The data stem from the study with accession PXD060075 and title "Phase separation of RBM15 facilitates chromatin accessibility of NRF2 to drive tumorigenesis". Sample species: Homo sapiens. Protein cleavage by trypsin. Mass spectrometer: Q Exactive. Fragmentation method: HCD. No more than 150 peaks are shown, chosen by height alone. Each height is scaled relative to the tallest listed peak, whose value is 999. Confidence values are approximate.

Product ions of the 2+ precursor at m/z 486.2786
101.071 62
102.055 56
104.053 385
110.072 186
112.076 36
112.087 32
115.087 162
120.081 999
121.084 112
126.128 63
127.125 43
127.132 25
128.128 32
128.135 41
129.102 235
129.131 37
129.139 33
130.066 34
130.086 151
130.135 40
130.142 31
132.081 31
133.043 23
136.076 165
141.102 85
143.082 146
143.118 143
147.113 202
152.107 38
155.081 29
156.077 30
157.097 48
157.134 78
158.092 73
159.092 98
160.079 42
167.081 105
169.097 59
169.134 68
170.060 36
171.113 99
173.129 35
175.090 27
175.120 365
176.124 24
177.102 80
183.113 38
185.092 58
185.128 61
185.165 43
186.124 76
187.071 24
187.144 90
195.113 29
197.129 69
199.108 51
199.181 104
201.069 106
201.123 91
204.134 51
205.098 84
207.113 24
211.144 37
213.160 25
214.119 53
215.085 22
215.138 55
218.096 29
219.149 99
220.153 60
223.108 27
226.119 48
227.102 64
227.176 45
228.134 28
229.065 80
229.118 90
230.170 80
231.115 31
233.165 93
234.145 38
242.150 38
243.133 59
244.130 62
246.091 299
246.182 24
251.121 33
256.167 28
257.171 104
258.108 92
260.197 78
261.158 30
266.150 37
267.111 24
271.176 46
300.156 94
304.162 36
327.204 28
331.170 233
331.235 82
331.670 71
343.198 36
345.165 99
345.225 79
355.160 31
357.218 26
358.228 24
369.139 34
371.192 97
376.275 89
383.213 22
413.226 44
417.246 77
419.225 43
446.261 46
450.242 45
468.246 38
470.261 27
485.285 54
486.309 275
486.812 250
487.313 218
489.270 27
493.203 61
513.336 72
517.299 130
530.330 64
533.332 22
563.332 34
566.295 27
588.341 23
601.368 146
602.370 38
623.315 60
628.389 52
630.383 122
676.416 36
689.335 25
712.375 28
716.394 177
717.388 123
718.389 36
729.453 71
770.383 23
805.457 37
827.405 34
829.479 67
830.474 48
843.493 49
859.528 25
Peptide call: LAADALLER (confidence 90%)
Calculated mass: 970.5447 Da | Bond coverage: 7 of 8 | Protein: Protein FAM83C (FAM83C, Q9BQN1) | Protein's organism: Homo sapiens | Residues the ladder does not order: L1-A2
Ion assignments: 102.055 (imm. E) | 112.087 (imm. R-NH3) | 157.134 (a2) | 158.092 (y1-NH3) | 175.120 (y1) | 176.124 (y1 isotope) | 185.128 (b2) | 256.167 (b3) | 304.162 (y2) | 343.198 (a4) | 371.192 (b4) | 417.246 (y3) | 530.330 (y4) | 601.368 (y5) | 602.370 (y5 isotope) | 716.394 (y6)